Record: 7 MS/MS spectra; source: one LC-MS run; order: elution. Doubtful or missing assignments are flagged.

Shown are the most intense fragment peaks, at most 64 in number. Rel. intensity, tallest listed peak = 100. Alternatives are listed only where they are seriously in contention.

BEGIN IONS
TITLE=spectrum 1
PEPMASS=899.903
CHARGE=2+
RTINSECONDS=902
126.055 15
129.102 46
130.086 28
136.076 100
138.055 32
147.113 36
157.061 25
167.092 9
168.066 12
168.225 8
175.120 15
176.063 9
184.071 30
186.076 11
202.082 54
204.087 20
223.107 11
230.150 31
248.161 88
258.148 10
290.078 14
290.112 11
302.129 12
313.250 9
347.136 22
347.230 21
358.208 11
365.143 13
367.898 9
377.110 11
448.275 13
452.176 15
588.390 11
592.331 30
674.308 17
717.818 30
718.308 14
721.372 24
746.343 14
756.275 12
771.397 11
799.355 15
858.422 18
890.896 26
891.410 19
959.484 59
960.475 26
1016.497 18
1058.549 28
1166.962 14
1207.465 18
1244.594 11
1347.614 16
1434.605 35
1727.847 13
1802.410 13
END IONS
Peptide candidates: {"[Carbamidomethyl]-GSYSC[Carbamidomethyl]EVTHEGSTVTK": "75%"}
Observed mass: 1797.791 Da
Assigned peaks:
y1 +K	147.113
y2 +T	248.161
y3 +V	347.230
y4 +T	448.275
y6 +GS	592.331
y7 +E	721.372
y8 +H	858.422
y9 +T	959.484
y10 +V	1058.549
y12 +C[Carbamidomethyl]E	1347.614
y12^2	674.308
y13^2 +S	717.818
y14^2 +Y	799.355
b2 +[Carbamidomethyl]-GS	202.082
b3 +Y	365.143
b4 +S	452.176
b10	1207.465
y1-H2O	129.102
y1-NH3	130.086
y2-H2O	230.150
b2-H2O	184.071
b3-H2O	347.136
prec-H2O^2	890.896
int(C[Carbamidomethyl]E)	290.078
int(SC[Carbamidomethyl]E)	377.110
imm(Y)	136.076

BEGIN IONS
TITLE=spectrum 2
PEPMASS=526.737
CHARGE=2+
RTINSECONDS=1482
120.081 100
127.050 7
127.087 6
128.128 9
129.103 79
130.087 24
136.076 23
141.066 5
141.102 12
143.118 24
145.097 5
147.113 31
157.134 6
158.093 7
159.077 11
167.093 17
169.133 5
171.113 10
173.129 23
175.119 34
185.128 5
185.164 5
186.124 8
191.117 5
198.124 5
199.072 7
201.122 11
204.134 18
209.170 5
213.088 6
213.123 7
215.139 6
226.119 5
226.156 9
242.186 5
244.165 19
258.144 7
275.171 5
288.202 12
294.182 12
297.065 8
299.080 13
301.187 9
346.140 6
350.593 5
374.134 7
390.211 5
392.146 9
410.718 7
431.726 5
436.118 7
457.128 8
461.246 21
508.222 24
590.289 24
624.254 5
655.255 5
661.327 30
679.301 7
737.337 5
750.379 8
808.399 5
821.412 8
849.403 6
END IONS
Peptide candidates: {"[Formyl]-DTFAEASQR": "80%"}
Observed mass: 1051.459 Da
Assigned peaks:
y1 +R	175.119
y3 +SQ	390.211
y4 +A	461.246
y5 +E	590.289
y6 +A	661.327
y7 +F	808.399
b3 +[Formyl]-DTF	392.146
y1-NH3	158.093
b3-H2O	374.134
imm(F)	120.081

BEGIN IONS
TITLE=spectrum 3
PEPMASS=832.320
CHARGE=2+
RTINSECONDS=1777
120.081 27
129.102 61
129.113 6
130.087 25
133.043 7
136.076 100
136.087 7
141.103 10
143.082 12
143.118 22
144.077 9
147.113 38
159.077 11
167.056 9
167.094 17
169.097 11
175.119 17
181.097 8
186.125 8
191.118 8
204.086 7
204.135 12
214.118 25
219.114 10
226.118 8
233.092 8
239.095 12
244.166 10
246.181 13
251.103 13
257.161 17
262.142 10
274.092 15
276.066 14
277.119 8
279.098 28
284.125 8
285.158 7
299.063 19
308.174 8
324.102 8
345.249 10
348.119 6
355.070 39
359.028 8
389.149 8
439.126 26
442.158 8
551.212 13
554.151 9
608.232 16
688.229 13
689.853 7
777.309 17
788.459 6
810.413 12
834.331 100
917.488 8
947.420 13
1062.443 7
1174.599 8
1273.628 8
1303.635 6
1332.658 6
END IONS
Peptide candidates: {"YDYC[Carbamidomethyl]DIPE[Carbamidomethyl]C[Carbamidomethyl]EDK": "40%", "YDYC[Carbamidomethyl]DIPEC[Carbamidomethyl]E[Carbamidomethyl]DK": "30%"}
Too few site-determining ions to place the modification firmly.
Observed mass: 1662.625 Da
Assigned peaks, assuming the first:
y1 +K	147.113
y2 +D	262.142
y4 +C[Carbamidomethyl]E	551.212
y6 +PE[Carbamidomethyl]	834.331
y7 +I	947.420
y8 +D	1062.443
b2 +YD	279.098
b3 +Y	442.158
y1-H2O	129.102
y1-NH3	130.087
a2	251.103
int(C[Carbamidomethyl]DI)	389.149
int(DYC[Carbamidomethyl])	439.126
int(PE[Carbamidomethyl]C[Carbamidomethyl]ED)	688.229
imm(C(cam))	133.043
imm(Y)	136.076

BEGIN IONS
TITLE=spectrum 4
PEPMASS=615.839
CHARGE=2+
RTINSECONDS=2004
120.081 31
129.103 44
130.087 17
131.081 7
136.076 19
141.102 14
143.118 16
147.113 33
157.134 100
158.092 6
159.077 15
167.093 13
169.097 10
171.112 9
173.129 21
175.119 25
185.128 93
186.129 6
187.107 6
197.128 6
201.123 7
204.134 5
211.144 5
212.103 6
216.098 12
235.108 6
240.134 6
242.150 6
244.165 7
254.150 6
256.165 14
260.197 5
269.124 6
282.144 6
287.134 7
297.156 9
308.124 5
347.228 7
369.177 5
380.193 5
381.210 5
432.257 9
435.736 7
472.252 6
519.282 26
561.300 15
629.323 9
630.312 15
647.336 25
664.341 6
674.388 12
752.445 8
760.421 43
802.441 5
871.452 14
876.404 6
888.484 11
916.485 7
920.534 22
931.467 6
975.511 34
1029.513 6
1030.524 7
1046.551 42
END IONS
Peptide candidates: {"ALASQLQD[Carbamidomethyl]SLK": "90%"}
Calculated mass: 1229.6616 Da | Observed mass: 1229.663 Da | Order not fixed by the main ion series: A1-L2
Assigned peaks:
y1 +K	147.113
y2 +L	260.197
y3 +S	347.228
y4 +D[Carbamidomethyl]	519.282
y5 +Q	647.336
y6 +L	760.421
y7 +Q	888.484
y8 +S	975.511
y9 +A	1046.551
b2 +AL	185.128
b3 +A	256.165
y1-H2O	129.103
y1-NH3	130.087
y5-H2O	629.323
y5-NH3	630.312
y7-NH3	871.452
y7-H2O^2	435.736
y9-NH3	1029.513
a2	157.134
int(AS-CO)	131.081
int(AS)	159.077
int(SL-CO)	173.129
int(SL)	201.123
int(SQ)	216.098
int(QL)	242.150
int(ASQ-H2O)	269.124
int(ASQ)	287.134
y9-NH3+i	1030.524

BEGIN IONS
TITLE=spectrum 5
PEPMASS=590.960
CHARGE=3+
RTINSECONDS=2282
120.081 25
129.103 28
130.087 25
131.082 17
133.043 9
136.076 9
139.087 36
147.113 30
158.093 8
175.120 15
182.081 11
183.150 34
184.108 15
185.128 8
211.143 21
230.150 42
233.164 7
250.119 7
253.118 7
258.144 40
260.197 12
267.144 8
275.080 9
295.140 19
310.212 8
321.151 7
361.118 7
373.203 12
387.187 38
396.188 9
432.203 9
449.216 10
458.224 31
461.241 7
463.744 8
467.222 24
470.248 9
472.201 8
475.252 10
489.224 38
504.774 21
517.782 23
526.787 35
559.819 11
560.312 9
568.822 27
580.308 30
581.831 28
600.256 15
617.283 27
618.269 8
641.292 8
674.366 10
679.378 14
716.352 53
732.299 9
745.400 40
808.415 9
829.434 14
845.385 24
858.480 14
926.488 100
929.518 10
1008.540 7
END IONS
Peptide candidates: {"[Carbamidomethyl]-TVEAC[Carbamidomethyl]NLPIVQGPC[Carbamidomethyl]R": "65%"}
Observed mass: 1769.858 Da
Assigned peaks:
y1 +R	175.120
y3 +PC[Carbamidomethyl]	432.203
y4 +G	489.224
y5 +Q	617.283
y6 +V	716.352
y7 +I	829.434
y8 +P	926.488
y8^2	463.744
b2 +[Carbamidomethyl]-TV	258.144
b3 +E	387.187
b4 +A	458.224
b6 +C[Carbamidomethyl]N	732.299
b7 +L	845.385
y1-NH3	158.093
y4-NH3	472.201
a1	131.082
a2	230.150
int(LP-CO)	183.150
int(LP)	211.143
int(C[Carbamidomethyl]N)	275.080
int(PIV)	310.212
int(EAC[Carbamidomethyl])	361.118
imm(C(cam))	133.043

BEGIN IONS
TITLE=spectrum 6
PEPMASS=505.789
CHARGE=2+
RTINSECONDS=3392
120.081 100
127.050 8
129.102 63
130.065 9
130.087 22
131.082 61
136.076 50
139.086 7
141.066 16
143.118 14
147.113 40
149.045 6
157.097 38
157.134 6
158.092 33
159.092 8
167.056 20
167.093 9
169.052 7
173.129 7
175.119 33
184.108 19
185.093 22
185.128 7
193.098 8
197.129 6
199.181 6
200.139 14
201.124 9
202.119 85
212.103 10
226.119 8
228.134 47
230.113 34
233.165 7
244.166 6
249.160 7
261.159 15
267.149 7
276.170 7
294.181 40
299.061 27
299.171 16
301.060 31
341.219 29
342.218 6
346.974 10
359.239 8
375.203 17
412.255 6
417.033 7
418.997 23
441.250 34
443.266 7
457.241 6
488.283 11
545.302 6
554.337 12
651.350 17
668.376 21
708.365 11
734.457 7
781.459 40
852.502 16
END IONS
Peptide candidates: {"[Carbamidomethyl]-TALNLFFK": "85%"}
Calculated mass: 1009.5597 Da | Observed mass: 1009.563 Da | Order not fixed by the main ion series: none
Assigned peaks:
y1 +K	147.113
y2 +F	294.181
y3 +F	441.250
y4 +L	554.337
y5 +N	668.376
y6 +L	781.459
y7 +A	852.502
b2 +[Carbamidomethyl]-TA	230.113
b4 +LN	457.241
y1-H2O	129.102
y1-NH3	130.087
y2-H2O	276.170
y5-NH3	651.350
b2-H2O	212.103
a1	131.082
a2	202.119
int(AL-CO)	157.134
int(AL)	185.128
int(LN-CO)	200.139
int(LN)	228.134
int(LF-CO)	233.165
int(LF)	261.159
int(ALN)	299.171
int(LNL)	341.219
int(NLF)	375.203
int(ALNL)	412.255
int(LNLF)	488.283
imm(F)	120.081

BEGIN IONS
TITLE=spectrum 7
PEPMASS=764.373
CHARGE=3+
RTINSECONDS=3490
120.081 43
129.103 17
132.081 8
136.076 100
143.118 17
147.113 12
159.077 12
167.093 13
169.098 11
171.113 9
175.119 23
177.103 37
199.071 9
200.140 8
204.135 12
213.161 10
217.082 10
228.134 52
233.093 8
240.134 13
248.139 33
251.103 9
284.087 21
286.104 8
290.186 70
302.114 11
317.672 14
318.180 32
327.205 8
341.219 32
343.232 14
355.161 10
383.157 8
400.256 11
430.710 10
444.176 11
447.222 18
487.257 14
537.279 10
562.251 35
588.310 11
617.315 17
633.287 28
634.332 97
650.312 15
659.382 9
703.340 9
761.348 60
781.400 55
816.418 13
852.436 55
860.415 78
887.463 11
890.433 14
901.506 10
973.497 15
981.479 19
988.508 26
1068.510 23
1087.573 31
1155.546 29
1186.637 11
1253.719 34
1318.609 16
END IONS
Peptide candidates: {"[Carbamidomethyl]-FIEDAQVLYSSEAFPTNFR": "70%"}
Observed mass: 2290.097 Da
Assigned peaks:
y1 +R	175.119
y4 +TNF	537.279
y5 +P	634.332
y5^2	317.672
y6 +F	781.400
y7 +A	852.436
y8 +E	981.479
y9 +S	1068.510
y10 +S	1155.546
y11 +Y	1318.609
b2 +[Carbamidomethyl]-FI	318.180
b3 +E	447.222
b4 +D	562.251
b5 +A	633.287
b6 +Q	761.348
b7 +V	860.415
b8 +L	973.497
a1	177.103
a2	290.186
int(SE-H2O)	199.071
int(QV-CO)	200.140
int(VL)	213.161
int(SE)	217.082
int(QV)	228.134
int(YS-H2O)	233.093
int(YS)	251.103
int(QVL)	341.219
int(EDAQ)	444.176
imm(F)	120.081
imm(Y)	136.076

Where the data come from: Proteolysis was carried out with trypsin. MS/MS on Q Exactive HF, fragmentation by HCD.